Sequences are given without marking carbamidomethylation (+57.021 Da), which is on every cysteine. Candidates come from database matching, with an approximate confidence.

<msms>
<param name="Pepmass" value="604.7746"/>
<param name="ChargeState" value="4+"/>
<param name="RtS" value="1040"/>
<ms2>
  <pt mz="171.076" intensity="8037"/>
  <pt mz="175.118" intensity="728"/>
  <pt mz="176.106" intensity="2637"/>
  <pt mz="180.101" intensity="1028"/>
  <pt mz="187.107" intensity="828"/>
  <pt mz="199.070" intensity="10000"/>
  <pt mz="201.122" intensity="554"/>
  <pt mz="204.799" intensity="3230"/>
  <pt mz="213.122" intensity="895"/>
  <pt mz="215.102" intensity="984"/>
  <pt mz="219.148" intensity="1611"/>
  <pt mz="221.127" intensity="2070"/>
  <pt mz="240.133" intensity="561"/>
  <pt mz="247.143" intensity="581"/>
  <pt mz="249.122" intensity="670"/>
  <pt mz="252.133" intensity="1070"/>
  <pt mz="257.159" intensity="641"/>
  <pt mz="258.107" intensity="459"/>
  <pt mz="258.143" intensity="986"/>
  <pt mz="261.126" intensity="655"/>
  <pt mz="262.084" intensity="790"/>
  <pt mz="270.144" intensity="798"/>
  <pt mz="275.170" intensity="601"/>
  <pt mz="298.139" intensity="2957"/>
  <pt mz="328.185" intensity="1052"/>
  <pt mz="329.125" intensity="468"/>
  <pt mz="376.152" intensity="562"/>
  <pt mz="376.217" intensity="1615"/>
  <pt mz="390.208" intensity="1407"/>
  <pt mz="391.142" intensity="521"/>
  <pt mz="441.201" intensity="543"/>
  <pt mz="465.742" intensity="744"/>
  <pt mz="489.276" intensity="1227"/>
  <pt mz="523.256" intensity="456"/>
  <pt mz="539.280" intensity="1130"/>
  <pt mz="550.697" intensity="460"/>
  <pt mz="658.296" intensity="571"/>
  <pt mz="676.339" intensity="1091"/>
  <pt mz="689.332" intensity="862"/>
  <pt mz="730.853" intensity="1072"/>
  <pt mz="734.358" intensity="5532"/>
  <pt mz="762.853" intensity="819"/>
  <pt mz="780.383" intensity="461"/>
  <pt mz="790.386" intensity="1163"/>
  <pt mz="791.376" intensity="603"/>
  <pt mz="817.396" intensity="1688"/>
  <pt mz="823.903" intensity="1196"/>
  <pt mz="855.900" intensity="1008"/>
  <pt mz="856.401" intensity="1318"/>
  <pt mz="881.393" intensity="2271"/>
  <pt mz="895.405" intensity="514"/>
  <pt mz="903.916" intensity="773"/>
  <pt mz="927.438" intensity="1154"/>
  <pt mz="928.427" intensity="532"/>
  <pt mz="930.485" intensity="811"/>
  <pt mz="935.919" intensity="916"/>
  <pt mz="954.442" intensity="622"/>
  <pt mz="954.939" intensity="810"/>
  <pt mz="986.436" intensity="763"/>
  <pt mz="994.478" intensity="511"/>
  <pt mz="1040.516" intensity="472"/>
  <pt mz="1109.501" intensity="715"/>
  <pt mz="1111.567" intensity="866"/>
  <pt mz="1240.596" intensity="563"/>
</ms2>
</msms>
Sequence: [Delta:H(2)C(2)]-GDVFTCSVM[Oxidation]HEALHNHYTQK, probability 85%
Theoretical neutral mass: 2415.0736 Da
Share of listed intensity explained: 62%
Precursor neutral mass: 2415.069 Da
Stretches of unproven order: G1-D2, S7-V8, Q19-K20
Fragment annotation:
- y2 +QK, 275.170
- y3 +T, 376.217
- y4 +Y, 539.280
- y4++, 270.144
- y5 +H, 676.339
- y6 +N, 790.386
- y7 +H, 927.438
- y8 +L, 1040.516
- y9 +A, 1111.567
- y10 +E, 1240.596
- y11++ +H, 689.332
- y12++ +M[Oxidation], 762.853
- y14++ +SV, 855.900
- y15++ +C, 935.919
- y16++ +T, 986.436
- y18++ +VF, 1109.501
- b2 +[Delta:H(2)C(2)]-GD, 199.070
- b3 +V, 298.139
- y2-H2O, 257.159
- y2-NH3, 258.143
- y3-NH3++, 180.101
- y12-CH4SO++, 730.853
- y14-CH4SO++, 823.903
- y15-CH4SO++, 903.916
- y16-CH4SO++, 954.442
- a2, 171.076
- internal SV, 187.107
- internal DV, 215.102
- internal VF-CO, 219.148
- internal FT-CO, 221.127
- internal VF, 247.143
- internal FT, 249.122
- internal TC, 262.084
- y14++ isotope, 856.401
- y16-CH4SO++ isotope, 954.939

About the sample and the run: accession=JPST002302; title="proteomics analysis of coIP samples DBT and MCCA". Sampled organism(s): Mus musculus. The sample: genotype: wild type; treatment: anti-DBT antibody pull-down. Enzyme: trypsin. For these measurements the instrument was Q Exactive and fragmentation was done by HCD.